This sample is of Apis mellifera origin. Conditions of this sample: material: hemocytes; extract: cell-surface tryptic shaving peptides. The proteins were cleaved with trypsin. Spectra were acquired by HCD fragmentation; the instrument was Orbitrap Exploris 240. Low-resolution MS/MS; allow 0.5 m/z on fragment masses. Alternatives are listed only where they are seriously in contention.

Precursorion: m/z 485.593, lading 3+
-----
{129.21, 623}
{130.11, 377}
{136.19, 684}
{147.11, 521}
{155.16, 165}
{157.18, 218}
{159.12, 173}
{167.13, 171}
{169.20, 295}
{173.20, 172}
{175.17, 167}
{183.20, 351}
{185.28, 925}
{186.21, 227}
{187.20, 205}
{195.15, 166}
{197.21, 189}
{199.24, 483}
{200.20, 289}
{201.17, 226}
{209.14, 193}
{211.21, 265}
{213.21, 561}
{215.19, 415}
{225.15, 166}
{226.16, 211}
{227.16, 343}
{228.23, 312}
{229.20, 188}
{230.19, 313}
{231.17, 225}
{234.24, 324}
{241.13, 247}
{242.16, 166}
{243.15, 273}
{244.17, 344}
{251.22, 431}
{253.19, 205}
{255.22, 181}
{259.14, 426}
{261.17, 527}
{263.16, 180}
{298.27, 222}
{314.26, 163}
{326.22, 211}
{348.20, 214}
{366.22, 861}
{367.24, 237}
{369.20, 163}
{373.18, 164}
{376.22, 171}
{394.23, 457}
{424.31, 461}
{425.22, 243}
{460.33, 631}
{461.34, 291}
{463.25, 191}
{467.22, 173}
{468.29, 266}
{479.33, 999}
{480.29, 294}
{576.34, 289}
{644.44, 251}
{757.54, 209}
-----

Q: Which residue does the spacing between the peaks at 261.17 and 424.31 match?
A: The residue matching the gap of 163.14 is tyrosine (Y), residue mass 163.06.

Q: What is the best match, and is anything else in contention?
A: IHDLPIDNIYNK (0.99)

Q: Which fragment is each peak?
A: b4 (479.33), b3 (366.22), immonium Y (136.19), y2 (261.17), y1 (147.11), y3 (424.31), b2 (251.22), b4 M+1 (480.29), b5 (576.34), y2-H2O (243.15), b3 M+1 (367.24), b3-H2O (348.20), y5++ (326.22)